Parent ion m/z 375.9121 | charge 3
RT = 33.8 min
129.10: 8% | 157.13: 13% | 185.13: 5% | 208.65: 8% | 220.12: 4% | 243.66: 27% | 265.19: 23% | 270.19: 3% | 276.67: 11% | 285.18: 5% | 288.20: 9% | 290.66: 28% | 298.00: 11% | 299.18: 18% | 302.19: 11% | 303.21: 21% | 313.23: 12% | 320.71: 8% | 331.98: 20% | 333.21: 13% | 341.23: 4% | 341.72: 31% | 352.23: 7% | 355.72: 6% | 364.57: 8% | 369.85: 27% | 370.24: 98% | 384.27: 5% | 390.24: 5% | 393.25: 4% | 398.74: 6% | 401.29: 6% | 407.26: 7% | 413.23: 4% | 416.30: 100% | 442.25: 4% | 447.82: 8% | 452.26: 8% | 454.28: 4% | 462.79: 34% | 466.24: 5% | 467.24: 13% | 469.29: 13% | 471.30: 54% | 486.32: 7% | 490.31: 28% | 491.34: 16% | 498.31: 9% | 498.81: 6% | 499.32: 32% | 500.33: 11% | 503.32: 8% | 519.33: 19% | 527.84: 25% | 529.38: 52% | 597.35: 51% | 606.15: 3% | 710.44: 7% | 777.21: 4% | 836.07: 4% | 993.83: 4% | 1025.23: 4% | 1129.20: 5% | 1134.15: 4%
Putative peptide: ALRAGQIIRK
Confidence: secure
Alternative assignments: nothing close
Mods: none
Calculated mass: 1124.7142 Da
Intensity explained: 65%
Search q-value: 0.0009
Protein match: Inositol monophosphatase 2 (IMPA2, O14732)
Position in protein: 27-36
Protein's organism: Homo sapiens
Peak annotations: 129.10 is y(1)-H2O, 157.13 is a(2), 185.13 is b(2), 208.65 is y(3)++, 265.19 is y(4)++, 270.19 is LR internal, 290.66 is b(6)-NH3++, 299.18 is b(6)++, 303.21 is y(2), 313.23 is a(3), 320.71 is y(5)-NH3++, 341.23 is b(3), 352.23 is y(9)+++, 355.72 is b(7)++, 370.24 is precursor-NH3+++, 393.25 is y(7)++, 413.23 is RAGQ internal, 416.30 is y(3), 452.26 is b(5)-NH3, 462.79 is y(8)-NH3++, 469.29 is b(5), 471.30 is y(8)++, 490.31 is b(9)++, 519.33 is y(9)-NH3++, 527.84 is y(9)++, 529.38 is y(4), 597.35 is b(6), 710.44 is b(7)

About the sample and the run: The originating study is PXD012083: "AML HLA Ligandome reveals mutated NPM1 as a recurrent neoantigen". The sample was prepared from Homo sapiens. Experimental condition: material: peripheral blood mononuclear cells; clinical group: acute myeloid leukemia; extract: HLA-bound peptides (immunoprecipitation). The peptides were measured without protease digestion. Fragmentation mode: CID.